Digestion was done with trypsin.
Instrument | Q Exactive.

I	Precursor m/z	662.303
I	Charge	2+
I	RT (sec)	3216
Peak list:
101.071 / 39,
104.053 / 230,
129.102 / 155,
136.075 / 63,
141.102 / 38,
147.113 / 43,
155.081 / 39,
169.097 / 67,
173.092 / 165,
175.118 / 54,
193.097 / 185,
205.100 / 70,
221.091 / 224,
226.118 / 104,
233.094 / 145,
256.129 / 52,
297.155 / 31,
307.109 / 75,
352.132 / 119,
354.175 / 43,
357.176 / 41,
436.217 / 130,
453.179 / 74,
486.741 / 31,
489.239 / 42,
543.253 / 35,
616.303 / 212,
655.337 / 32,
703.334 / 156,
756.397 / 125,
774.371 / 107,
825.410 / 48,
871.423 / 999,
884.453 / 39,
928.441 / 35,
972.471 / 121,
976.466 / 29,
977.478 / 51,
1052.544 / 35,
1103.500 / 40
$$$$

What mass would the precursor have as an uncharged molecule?
Subtract 1.00728 from the m/z and multiply the result by 2: 1322.591 Da.

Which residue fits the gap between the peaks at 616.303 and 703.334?
The gap amounts to 87.031; the matching residue is serine (S) at residue mass 87.032.

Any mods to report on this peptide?
No modification to report.

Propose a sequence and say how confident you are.
GYMTPASPAGSER, 99%

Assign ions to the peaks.
- y9, 871.42
- imm M, 104.05
- b2, 221.09
- y6, 616.30
- a2, 193.10
- y7, 703.33
- int. MT, 233.09
- y9²⁺, 436.22
- y10, 972.47
- b3, 352.13
- y8, 774.37
- int. PAG, 226.12
- b4, 453.18
- int. MT-CO, 205.10
- int. PA, 169.10
- imm Y, 136.08
- y1, 175.12
- int. PAS, 256.13
- int. TPAS, 357.18
- int. PA-CO, 141.10
- y11-H2O²⁺, 543.25
- y10²⁺, 486.74

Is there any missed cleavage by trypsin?
Zero.

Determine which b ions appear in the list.
b2, b3 and b4.

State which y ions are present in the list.
y1, y6, y7, y8, y9 and y10.